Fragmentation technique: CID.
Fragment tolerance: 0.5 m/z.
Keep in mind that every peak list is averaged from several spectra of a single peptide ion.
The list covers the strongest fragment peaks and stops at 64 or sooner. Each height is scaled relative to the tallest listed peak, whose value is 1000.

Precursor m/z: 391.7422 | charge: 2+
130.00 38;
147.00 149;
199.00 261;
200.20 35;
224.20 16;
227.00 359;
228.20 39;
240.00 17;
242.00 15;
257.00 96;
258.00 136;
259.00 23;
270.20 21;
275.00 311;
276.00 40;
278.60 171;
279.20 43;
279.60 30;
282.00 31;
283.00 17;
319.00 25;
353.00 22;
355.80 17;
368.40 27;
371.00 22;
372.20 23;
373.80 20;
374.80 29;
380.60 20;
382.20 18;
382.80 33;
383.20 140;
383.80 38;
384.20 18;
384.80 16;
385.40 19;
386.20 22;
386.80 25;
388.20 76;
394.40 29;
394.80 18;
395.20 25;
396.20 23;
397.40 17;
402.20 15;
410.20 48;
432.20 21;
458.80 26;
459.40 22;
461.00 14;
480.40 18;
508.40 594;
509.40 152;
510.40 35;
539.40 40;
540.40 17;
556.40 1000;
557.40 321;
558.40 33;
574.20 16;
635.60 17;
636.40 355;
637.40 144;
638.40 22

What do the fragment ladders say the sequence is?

Neutral precursor mass: 781.470 Da, from m/z 391.7422 at charge 2+.

The y ions, taken from the C-terminus, build up from water plus a proton (19.018):
y1 147.00: +127.98 = K/Q
y2 275.00: +128.00 = K/Q
y3 388.20: +113.20 = L/I
y5 556.40: +168.20 = a mass that would fit A + P
The gap from the last y ion to the whole peptide (MH+) is 226.08, which corresponds to a mass that would fit E + P, or L/I + L/I

Beginning at a proton (1.007), read the b ions from the N-terminus:
b2 227.00: +225.99 = a mass that would fit E + P, or L/I + L/I
b(n) 508.40: +281.40 = residues not identified by this step
b(n) 636.40: +128.00 = K/Q
Subtract the last b ion from the whole peptide (MH+, less water): 128.07 = K/Q

Reading, N- to C-terminus: [225.99][168.20]L(K/Q)(K/Q) (unresolved stretches are given as masses). L stands for leucine or isoleucine, which have the same mass.

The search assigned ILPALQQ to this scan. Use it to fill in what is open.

The gap of 225.99 is IL, calculated 226.168.
The gap of 168.20 is PA, calculated 168.090.
Its calculated mass is 781.470 Da, and the precursor gives 781.470.

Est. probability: 0.99
Fragment ions: 147.00: y_1 +Q, 275.00: y_2 +Q, 388.20: y_3 +L, 556.40: y_5 +PA, 227.00: b_2 +IL, 508.40: b_5 +PAL, 636.40: b_6 +Q, 130.00: y_1-NH3, 257.00: y_2-H2O, 258.00: y_2-NH3, 199.00: a_2, 509.40: b_5 M+1, 557.40: y_5 M+1, 637.40: b_6 M+1